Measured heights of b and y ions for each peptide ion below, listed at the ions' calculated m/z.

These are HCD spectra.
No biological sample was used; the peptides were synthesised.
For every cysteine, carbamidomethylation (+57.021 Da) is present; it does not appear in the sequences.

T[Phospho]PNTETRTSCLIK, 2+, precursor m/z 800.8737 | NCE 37
710.367 ... 100 (y12++);
1208.630 ... 94 (y10);
147.113 ... 90 (y1);
260.197 ... 50 (y2);
978.540 ... 37 (y8);
1322.673 ... 34 (y11);
1419.726 ... 21 (y12);
1107.583 ... 20 (y9);
373.281 ... 16 (y3);
661.840 ... 14 (y11++);
604.819 ... 11 (y10++);
533.312 ... 9 (y4);
877.492 ... 9 (y7);
489.774 ... 7 (y8++);
620.344 ... 6 (y5)

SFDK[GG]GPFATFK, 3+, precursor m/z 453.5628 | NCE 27
767.409 ... 100 (y7);
613.334 ... 68 (y5);
466.266 ... 63 (y4);
710.387 ... 47 (y6);
355.697 ... 44 (y6++);
562.790 ... 42 (y9++);
235.108 ... 34 (b2);
395.229 ... 29 (y3);
649.294 ... 27 (b5);
294.181 ... 22 (y2);
147.113 ... 20 (y1);
505.277 ... 19 (y8++);
636.325 ... 14 (y10++);
350.135 ... 10 (b3);
592.273 ... 6 (b4);
384.208 ... 5 (y7++);
296.640 ... 4 (b4++);
325.151 ... 4 (b5++);
373.677 ... 3 (b6++)

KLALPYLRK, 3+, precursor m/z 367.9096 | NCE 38
579.361 ... 100 (y4);
676.414 ... 85 (y5);
416.298 ... 71 (y3);
426.307 ... 30 (b4);
313.223 ... 23 (b3);
338.711 ... 23 (y5++);
303.214 ... 18 (y2);
147.113 ... 7 (y1);
789.498 ... 7 (y6);
860.535 ... 7 (y7);
242.186 ... 6 (b2);
523.360 ... 2 (b5);
208.653 ... 1 (y3++);
290.184 ... 1 (y4++)

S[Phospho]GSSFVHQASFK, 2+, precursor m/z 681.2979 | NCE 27
717.368 ... 100 (y6);
816.436 ... 61 (y7);
525.772 ... 47 (y9++);
580.309 ... 41 (y5);
597.799 ... 40 (y11++);
963.505 ... 34 (y8);
1050.537 ... 32 (y9);
381.213 ... 27 (y3);
147.113 ... 26 (y1);
569.288 ... 26 (y10++);
452.250 ... 24 (y4);
294.181 ... 23 (y2);
312.059 ... 11 (b3);
482.256 ... 11 (y8++);
782.287 ... 9 (b7);
408.722 ... 7 (y7++);
910.345 ... 7 (b8);
1068.415 ... 7 (b10);
981.383 ... 6 (b9);
1215.483 ... 6 (b11);
359.188 ... 4 (y6++);
399.091 ... 4 (b4);
546.160 ... 4 (b5);
225.027 ... 3 (b2)

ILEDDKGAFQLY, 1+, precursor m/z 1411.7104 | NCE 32
842.425 ... 100 (b8);
989.494 ... 64 (b9);
771.388 ... 59 (b7);
1117.552 ... 52 (b10);
227.175 ... 35 (b2);
586.272 ... 35 (b5);
714.367 ... 34 (b6);
1230.636 ... 32 (b11);
826.446 ... 30 (y7);
941.473 ... 30 (y8);
471.245 ... 19 (b4);
356.218 ... 14 (b3);
1056.500 ... 13 (y9)

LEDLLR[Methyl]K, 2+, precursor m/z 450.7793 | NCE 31
658.425 ... 100 (y5);
787.467 ... 51 (y6);
243.134 ... 24 (b2);
543.398 ... 23 (y4);
430.314 ... 15 (y3);
358.161 ... 14 (b3);
394.237 ... 11 (y6++);
329.716 ... 8 (y5++);
317.230 ... 5 (y2);
272.202 ... 4 (y4++);
147.113 ... 2 (y1);
471.245 ... 2 (b4)

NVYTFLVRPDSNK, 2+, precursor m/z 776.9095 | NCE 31
214.119 ... 100 (b2);
1339.700 ... 76 (y11);
1176.637 ... 75 (y10);
670.354 ... 70 (y11++);
1075.589 ... 54 (y9);
928.521 ... 45 (y8);
716.369 ... 44 (y6);
377.182 ... 41 (b3);
815.437 ... 41 (y7);
147.113 ... 37 (y1);
993.552 ... 23 (b8);
348.188 ... 22 (y3);
560.267 ... 21 (y5);
1205.631 ... 17 (b10);
478.230 ... 15 (b4);
588.822 ... 15 (y10++);
719.888 ... 12 (y12++);
738.382 ... 9 (b6);
261.156 ... 8 (y2);
1292.663 ... 7 (b11);
538.298 ... 5 (y9++)

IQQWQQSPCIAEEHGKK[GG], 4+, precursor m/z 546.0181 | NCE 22
641.814 ... 100 (y10++);
685.330 ... 32 (y11++);
428.212 ... 26 (y10+++);
749.359 ... 12 (y12++);
684.346 ... 9 (b5);
242.150 ... 7 (b2);
556.288 ... 7 (b4);
370.208 ... 6 (b3);
593.288 ... 6 (y9++);
457.222 ... 5 (y11+++);
812.405 ... 5 (b6);
261.156 ... 4 (y1);
513.272 ... 3 (y8++);
813.389 ... 3 (y13++);
456.730 ... 2 (y7++);
499.909 ... 2 (y12+++);
647.307 ... 2 (y15+++);
899.437 ... 2 (b7);
912.453 ... 2 (y7);
446.272 ... 1 (y3);
604.621 ... 1 (y14+++);
841.416 ... 1 (y6);
1025.537 ... 1 (y8)

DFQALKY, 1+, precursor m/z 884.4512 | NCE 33
462.198 ... 100 (b4);
391.161 ... 84 (b3);
310.176 ... 33 (y2);
263.103 ... 19 (b2);
423.260 ... 10 (y3);
575.282 ... 10 (b5);
494.297 ... 7 (y4);
769.424 ... 3 (y6);
622.356 ... 2 (y5)

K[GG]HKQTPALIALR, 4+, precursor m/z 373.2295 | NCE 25
359.240 ... 100 (y3);
472.324 ... 54 (y4);
509.793 ... 41 (b8++);
453.251 ... 34 (b7++);
288.203 ... 17 (y2);
175.119 ... 13 (y1);
585.408 ... 11 (y5);
236.666 ... 8 (y4++);
380.204 ... 5 (b2);
737.405 ... 4 (b5);
369.206 ... 3 (b5++);
905.495 ... 3 (b7);
180.124 ... 2 (y3++);
302.503 ... 2 (b7+++);
566.335 ... 2 (b9++);
636.358 ... 2 (b4);
656.445 ... 2 (y6);
340.198 ... 1 (b8+++);
377.253 ... 1 (y7++);
417.733 ... 1 (b6++);
753.498 ... 1 (y7)